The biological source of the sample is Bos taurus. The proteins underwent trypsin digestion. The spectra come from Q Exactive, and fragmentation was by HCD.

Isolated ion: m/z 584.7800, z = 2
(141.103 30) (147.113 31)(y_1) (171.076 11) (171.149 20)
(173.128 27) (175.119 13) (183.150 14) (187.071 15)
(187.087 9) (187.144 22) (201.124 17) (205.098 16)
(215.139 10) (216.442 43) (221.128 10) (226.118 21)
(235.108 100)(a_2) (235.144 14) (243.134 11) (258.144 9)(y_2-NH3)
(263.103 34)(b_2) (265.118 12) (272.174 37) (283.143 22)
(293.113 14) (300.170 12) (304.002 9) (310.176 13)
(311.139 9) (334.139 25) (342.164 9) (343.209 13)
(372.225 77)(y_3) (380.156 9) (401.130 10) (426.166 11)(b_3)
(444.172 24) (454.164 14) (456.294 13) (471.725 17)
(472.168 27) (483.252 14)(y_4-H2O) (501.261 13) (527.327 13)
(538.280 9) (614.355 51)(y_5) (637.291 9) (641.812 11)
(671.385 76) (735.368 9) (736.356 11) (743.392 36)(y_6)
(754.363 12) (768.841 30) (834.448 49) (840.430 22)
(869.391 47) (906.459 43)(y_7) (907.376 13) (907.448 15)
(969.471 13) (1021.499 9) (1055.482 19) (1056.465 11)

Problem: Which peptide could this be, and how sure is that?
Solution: DFYELEPQK 99%

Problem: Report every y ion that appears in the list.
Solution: y1, y3, y5, y6 and y7.

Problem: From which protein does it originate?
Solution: Alpha-1,4 glucan phosphorylase (PYGB, A0AAA9TAP7), residues 471 to 479.